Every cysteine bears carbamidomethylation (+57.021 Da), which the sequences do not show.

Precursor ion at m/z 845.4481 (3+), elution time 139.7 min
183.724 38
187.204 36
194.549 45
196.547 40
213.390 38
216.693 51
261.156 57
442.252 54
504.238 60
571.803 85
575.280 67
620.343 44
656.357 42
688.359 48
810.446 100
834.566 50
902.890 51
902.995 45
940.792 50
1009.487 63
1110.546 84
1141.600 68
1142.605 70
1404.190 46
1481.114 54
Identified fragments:
ion	m/z
y2 +NK	261.156
y4 +NE	504.238
y5 +A	575.280
y6 +L	688.359
y9 +SYA	1009.487
y10 +T	1110.546
b7	810.446
b10 +PYA	1141.600
b12++ +VA	656.357
b10 isotope	1142.605
Assignment: RLPDLTNPYAVAITSYALANENK
Certainty: high, 90%
Molecular formula: C113H180N30O36; Monoisotopic mass: 2533.3177 Da; Precursor error: +1.9 ppm; Explained intensity: 48%; Bonds covered: 9 of 22; From protein: Complement C3-like (LOC115576905, A0A671YCL8); Location: 1173-1195; Organism: Sparus aurata; Order not fixed by the main ion series: R1-N7, P8-A10, V11-A12, S15-A17, N20-E21, N22-K23

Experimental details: The sample is from Sparus aurata. Recorded for this sample: material: liver; trial: hypoxia; time: 48 h. Protease for the digest: trypsin. Mass spectrometer used: Q Exactive.